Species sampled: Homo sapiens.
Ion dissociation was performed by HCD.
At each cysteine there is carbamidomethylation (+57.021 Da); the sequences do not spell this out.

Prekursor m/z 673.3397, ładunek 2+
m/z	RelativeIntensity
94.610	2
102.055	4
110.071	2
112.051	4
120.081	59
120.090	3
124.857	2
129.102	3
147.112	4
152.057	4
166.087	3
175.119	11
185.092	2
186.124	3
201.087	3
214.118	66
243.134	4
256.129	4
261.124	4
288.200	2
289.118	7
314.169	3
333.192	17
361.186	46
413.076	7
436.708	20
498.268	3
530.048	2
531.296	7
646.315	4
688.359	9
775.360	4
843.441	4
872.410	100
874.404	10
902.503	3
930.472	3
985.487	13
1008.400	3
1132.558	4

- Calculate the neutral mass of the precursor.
  1344.665 Da, the result of (m/z minus 1.00728) times 2.

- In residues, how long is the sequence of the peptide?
  Length: 11 residues.

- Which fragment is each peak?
  872.410 (y7) | 214.118 (b2) | 120.081 (immonium F) | 361.186 (b3) | 436.708 (y7++) | 333.192 (a3) | 985.487 (y8) | 175.119 (y1) | 646.315 (y5) | 102.055 (immonium E) | 1132.558 (y9) | 775.360 (y6) | 186.124 (a2) | 288.200 (y2)

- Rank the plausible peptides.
    (carb)-GLFLPEDENLR - 0.99

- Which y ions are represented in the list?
  y1, y2, y5, y6, y7, y8 and y9.

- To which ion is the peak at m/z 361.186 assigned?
  m/z 361.186 is due to b3, that is, the first 3 residues (GLF), charge 1+.